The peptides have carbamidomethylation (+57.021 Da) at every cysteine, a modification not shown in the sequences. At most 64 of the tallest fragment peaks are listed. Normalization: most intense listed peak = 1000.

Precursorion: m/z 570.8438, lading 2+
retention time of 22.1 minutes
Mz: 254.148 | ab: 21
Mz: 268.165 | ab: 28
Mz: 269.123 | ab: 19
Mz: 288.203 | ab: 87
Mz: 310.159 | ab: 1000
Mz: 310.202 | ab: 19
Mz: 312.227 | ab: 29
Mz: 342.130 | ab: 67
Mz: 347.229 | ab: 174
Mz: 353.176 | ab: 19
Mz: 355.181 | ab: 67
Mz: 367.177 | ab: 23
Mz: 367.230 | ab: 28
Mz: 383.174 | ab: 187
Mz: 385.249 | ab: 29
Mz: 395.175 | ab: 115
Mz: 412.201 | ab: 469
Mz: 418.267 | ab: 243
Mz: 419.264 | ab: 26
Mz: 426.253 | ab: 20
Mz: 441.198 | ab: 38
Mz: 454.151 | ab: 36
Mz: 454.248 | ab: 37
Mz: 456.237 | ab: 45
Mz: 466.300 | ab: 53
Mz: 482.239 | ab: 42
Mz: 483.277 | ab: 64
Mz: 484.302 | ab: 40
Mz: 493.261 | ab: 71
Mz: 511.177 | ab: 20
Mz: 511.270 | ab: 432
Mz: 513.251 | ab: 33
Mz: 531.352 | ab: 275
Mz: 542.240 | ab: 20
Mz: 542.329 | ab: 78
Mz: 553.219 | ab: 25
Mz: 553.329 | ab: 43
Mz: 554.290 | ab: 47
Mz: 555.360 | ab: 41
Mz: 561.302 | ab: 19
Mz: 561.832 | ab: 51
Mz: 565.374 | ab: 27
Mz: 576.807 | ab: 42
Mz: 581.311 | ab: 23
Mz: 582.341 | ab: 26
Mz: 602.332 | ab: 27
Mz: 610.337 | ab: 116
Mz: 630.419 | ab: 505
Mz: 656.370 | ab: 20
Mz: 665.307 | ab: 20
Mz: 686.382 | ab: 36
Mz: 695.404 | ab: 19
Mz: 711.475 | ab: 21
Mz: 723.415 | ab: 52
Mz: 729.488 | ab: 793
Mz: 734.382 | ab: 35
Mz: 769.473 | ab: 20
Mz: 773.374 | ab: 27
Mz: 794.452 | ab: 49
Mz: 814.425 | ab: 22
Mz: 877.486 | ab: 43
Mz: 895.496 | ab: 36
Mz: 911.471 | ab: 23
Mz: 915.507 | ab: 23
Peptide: GK(bio)VVLATVK
Chance of being right: 0.90
Theoretical neutral mass: 1139.6737 Da
Share of listed intensity explained: 58%
Bond coverage: 6 of 8
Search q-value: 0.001
Order taken from the database: T7-K9
Identified fragments: 312.227 (int. VVL); 347.229 (y3); 395.175 (b2-NH3); 412.201 (b2); 418.267 (y4); 426.253 (int. K(bio)V-CO); 454.248 (int. K(bio)V); 483.277 (a3); 493.261 (b3-H2O); 511.270 (b3); 531.352 (y5); 542.329 (y8 2+); 582.341 (a4); 610.337 (b4); 630.419 (y6); 711.475 (y7-H2O); 723.415 (b5); 729.488 (y7); 794.452 (b6)

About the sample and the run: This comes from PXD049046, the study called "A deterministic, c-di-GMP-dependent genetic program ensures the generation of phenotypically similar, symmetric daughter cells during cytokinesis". Organism: Myxococcus xanthus. Sample details: material: cells; treatment: biotin 100 µM and cephalexin 35 µg/ml; time: 4 h; medium: 1% CTT liquid medium; extract: streptavidin enrichment of biotinylated proteins, on-bead tryptic digest. enzyme=trypsin. Instrument used: Orbitrap Exploris 480. Fragmentation used: HCD.